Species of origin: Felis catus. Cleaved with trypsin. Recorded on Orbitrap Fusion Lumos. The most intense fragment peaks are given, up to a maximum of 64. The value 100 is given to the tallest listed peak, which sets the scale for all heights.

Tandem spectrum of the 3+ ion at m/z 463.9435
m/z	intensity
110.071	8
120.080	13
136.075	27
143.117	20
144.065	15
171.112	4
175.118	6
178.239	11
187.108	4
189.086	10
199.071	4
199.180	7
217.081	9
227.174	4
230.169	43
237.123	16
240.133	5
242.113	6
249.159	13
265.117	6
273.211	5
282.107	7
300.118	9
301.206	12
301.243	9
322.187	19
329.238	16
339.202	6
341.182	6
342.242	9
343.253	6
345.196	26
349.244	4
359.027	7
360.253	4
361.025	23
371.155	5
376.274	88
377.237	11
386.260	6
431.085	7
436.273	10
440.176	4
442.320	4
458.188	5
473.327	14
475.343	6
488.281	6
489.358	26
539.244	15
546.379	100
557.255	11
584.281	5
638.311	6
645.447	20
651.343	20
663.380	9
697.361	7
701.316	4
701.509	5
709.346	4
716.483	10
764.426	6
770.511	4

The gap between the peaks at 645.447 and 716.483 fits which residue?
The gap is 71.036, which matches alanine (A), residue mass 71.037.

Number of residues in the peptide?
Number of residues: 12.

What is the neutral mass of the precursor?
(m/z − 1.00728) × 3 = 1388.809 Da.

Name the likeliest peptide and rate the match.
DTTASVVAVGLK(tmt)
P(correct): 0.99
Other contenders: nothing close

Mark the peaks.
a2 = 189.086, b2-H2O = 199.071, b2 = 217.081, intact tag = 230.169, b3-H2O = 300.118, b4-H2O = 371.155, y1 = 376.274, b5-H2O = 458.188, y2 = 489.358, y3 = 546.379, b6-H2O = 557.255, y4 = 645.447, y5 = 716.483

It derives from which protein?
enoyl-CoA hydratase (HADHA, A0ABI7XMS2), residues 520 to 531.